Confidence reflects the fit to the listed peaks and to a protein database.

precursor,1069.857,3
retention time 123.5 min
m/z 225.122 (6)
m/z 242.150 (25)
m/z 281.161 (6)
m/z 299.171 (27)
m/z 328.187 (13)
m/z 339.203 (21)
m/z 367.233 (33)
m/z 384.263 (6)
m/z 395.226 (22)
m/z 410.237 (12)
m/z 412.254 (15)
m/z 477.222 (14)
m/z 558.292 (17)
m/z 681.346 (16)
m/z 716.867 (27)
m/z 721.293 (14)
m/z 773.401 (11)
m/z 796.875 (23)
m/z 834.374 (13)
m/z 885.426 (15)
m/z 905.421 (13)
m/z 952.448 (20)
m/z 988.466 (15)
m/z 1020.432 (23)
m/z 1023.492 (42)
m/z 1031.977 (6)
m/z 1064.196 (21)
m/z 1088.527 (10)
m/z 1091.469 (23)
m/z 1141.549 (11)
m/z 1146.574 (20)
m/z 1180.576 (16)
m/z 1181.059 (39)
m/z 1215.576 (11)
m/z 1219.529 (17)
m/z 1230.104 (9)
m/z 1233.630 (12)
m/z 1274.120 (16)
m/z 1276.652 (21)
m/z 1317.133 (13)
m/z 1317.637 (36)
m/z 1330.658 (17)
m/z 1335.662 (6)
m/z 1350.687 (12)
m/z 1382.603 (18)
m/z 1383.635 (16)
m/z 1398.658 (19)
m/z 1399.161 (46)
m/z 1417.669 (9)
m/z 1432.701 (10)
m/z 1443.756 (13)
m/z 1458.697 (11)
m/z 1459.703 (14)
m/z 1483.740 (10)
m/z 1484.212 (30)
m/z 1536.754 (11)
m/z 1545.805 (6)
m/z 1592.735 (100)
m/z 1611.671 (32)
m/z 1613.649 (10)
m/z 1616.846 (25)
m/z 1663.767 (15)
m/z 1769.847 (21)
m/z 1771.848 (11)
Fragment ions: [(225.122, "b(2)-NH3"), (242.150, "b(2)"), (281.161, "b(3)-H2O"), (299.171, "b(3)"), (395.226, "b(4)-NH3"), (412.254, "b(4)"), (558.292, "b(5)-NH3"), (885.426, "y(14)^2+"), (988.466, "y(7)"), (1064.196, "parent-NH3^3+"), (1180.576, "y(19)^2+"), (1215.576, "y(9)"), (1230.104, "y(20)^2+"), (1317.133, "y(22)^2+"), (1317.637, "y(22)^2+ 13C"), (1398.658, "y(23)^2+"), (1399.161, "y(23)^2+ 13C"), (1458.697, "y(11)"), (1459.703, "y(11) 13C"), (1483.740, "y(25)^2+"), (1616.846, "b(15)-H2O"), (1769.847, "y(14)")]
Ranked matches:
* QLGIYSSVGQLYEPVDKDQVMFYREDK	0.90
Chemical formula: C144H219N35O46S
Calculated mass: 3206.5594 Da
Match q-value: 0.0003
Protein: Pyruvate dehydrogenase E1 component (aceE, Q59637)
Protein positions: 528-554
Species: Pseudomonas aeruginosa
Order taken from the database: Q1-L2, G9-E13, P14-D16, K17-D18, Q19-V20, M21-K27
Probable co-eluting peptide: MALIHGEAEAPLQALAPLYQADALEDC(+57.02)AAR, charge 3, m/z 1070.20; its peaks: y(4) 477.222, y(6) 721.293, y(7) 834.374, b(9) 952.448, b(10) 1023.492, y(10) 1091.469, y(11) 1219.529, b(12) 1233.630, y(12) 1382.603, b(15) 1545.805, y(14) 1592.735, y(15) 1663.767

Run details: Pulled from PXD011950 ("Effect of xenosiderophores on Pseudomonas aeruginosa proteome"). In terms of species, the sample is from Pseudomonas aeruginosa PAO1. Conditions of this sample: strain: PAO1; material: cell lysate; medium: iron-starvation medium. Cleaved with trypsin. For these measurements the instrument was Q Exactive.